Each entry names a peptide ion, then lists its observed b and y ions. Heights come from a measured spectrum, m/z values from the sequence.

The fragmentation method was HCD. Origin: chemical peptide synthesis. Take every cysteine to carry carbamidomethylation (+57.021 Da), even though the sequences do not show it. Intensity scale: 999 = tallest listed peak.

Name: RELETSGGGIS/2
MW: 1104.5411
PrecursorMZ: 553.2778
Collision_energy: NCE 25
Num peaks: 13
106.050 40 y1
219.134 30 y2
399.235 20 b3
415.704 70 b8^2
444.215 180 b9^2
500.757 60 b10^2
528.278 40 b4
629.325 50 b5
716.357 40 b6
773.379 30 b7
830.400 60 b8
887.422 999 b9
1000.506 100 b10

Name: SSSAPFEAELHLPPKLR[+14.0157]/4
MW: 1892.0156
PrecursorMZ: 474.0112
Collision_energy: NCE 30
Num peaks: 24
175.071 170 b2
189.135 60 y1
262.103 20 b3
302.219 20 y2
312.713 330 y5^2
329.887 20 y8^3
333.140 10 b4
369.255 10 y6^2
396.580 20 y10^3
430.193 20 b5
437.785 90 y7^2
488.617 10 y12^3
494.327 60 y8^2
520.968 450 y13^3
527.366 130 y4
558.848 50 y9^2
594.367 210 y10^2
624.419 999 y5
658.888 290 y11^2
732.422 320 y12^2
737.503 160 y6
780.948 170 y13^2
796.409 20 b15^2
874.562 80 y7

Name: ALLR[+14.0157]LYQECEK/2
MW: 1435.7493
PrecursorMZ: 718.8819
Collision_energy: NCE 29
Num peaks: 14
147.113 579 y1
185.128 80 b2
276.155 290 y2
436.186 579 y3
468.329 80 b4
501.293 100 b8^2
565.229 160 y4
744.477 380 b6
856.351 120 y6
872.535 599 b7
969.435 110 y7
1001.578 999 b8
1161.609 400 b9
1290.651 669 b10

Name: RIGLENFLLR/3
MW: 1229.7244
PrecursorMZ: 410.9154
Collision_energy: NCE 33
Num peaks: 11
175.119 549 y1
270.192 80 b2
288.203 999 y2
327.214 559 b3
401.287 719 y3
440.298 949 b4
548.355 290 y4
569.341 450 b5
662.398 260 y5
683.383 480 b6
830.452 60 b7

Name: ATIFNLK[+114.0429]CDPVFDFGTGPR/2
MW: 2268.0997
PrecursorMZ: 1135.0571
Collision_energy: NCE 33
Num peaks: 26
173.092 30 b2
175.119 20 y1
272.172 30 y2
286.176 50 b3
329.193 70 y3
430.241 20 y4
433.245 30 b4
487.262 110 y5
547.287 60 b5
634.331 390 y6
660.372 80 b6
749.358 130 y7
805.375 30 y13^2
861.917 20 y14^2
896.426 160 y8
902.509 30 b7
918.939 10 y15^2
992.473 20 y16^2
995.495 40 y9
1092.547 999 y10
1177.567 20 b9
1207.574 230 y11
1367.605 400 y12
1609.743 160 y13
1722.827 40 y14
1836.870 30 y15

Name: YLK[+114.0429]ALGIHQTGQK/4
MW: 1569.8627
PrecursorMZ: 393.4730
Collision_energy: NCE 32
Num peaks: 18
147.113 500 y1
260.150 100 b3^2
277.155 280 b2
290.159 130 y8^3
332.193 150 y3
349.683 969 y6^2
406.225 140 y7^2
433.241 470 y4
434.735 999 y8^2
491.277 380 y9^2
526.796 410 y10^2
561.299 390 y5
620.346 110 b10^2
698.358 859 y6
811.442 100 y7
868.464 420 y8
981.548 110 y9
1052.585 100 y10

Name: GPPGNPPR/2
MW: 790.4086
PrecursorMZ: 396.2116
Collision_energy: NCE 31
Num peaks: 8
155.081 260 b2
175.119 80 y1
319.174 50 y6^2
367.701 40 y7^2
369.224 150 y3
483.267 60 y4
540.289 150 y5
637.342 999 y6

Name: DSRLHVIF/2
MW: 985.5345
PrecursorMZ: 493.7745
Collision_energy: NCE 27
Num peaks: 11
166.086 100 y1
279.170 250 y2
305.159 320 b5^2
354.693 999 b6^2
359.167 20 b3
411.235 579 b7^2
436.261 70 y7^2
472.251 20 b4
609.310 500 b5
708.379 709 b6
821.463 60 b7

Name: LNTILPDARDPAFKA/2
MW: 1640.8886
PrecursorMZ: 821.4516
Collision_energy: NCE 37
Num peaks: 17
218.150 280 y2
228.134 789 b2
329.182 999 b3
365.218 70 y3
436.255 20 y4
442.266 130 b4
533.308 220 y5
544.280 50 y10^2
648.335 20 y6
804.436 80 y7
875.473 879 y8
990.500 50 y9
1087.553 819 y10
1109.595 140 b10
1200.637 300 y11
1313.721 70 y12
1414.769 50 y13

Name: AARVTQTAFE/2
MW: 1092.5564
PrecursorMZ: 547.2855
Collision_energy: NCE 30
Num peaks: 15
148.060 370 y1
295.129 809 y2
299.183 30 b3
314.182 20 b6^2
364.706 120 b7^2
366.166 20 y3
398.251 20 b4
400.225 90 b8^2
467.214 20 y4
473.759 20 b9^2
499.299 40 b5
627.357 120 b6
728.405 180 b7
799.442 999 b8
946.510 200 b9